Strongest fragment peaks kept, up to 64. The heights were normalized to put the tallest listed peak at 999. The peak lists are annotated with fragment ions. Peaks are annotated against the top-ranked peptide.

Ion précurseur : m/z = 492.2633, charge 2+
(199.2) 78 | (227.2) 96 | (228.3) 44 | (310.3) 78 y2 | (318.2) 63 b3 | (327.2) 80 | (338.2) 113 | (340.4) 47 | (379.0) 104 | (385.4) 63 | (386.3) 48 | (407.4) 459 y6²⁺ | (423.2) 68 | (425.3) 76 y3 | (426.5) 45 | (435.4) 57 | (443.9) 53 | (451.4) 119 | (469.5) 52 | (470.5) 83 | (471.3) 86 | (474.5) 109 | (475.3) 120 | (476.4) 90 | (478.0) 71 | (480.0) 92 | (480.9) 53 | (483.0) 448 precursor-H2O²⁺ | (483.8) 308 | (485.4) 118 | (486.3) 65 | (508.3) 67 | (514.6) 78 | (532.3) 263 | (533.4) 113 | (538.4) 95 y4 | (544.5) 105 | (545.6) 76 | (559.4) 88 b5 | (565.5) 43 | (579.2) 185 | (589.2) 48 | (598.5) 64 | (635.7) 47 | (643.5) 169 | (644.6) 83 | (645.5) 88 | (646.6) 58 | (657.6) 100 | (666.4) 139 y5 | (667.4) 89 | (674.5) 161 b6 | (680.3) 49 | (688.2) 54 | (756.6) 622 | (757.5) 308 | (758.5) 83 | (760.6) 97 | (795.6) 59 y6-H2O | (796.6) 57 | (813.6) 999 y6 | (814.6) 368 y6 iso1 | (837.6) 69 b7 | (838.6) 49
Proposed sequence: AVFQLDYK (confidence 0.99)
Mods: none
Molecular formula: C47H70N10O13
Theoretical neutral mass: 982.5124 Da
Share of listed intensity explained: 37%
Bond coverage: 6 of 7
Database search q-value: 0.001
Observed mass: 982.512 Da

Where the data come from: The origin of the sample is Selaginella moellendorffii. Sample details: run type: fraction series; material: green tissue; extract: native protein extract, size exclusion chromatography; fraction: SEC fraction 05. Cleaved with trypsin. Mass spectrometer used: Orbitrap Fusion Lumos. Fragment tolerance: 0.5 m/z.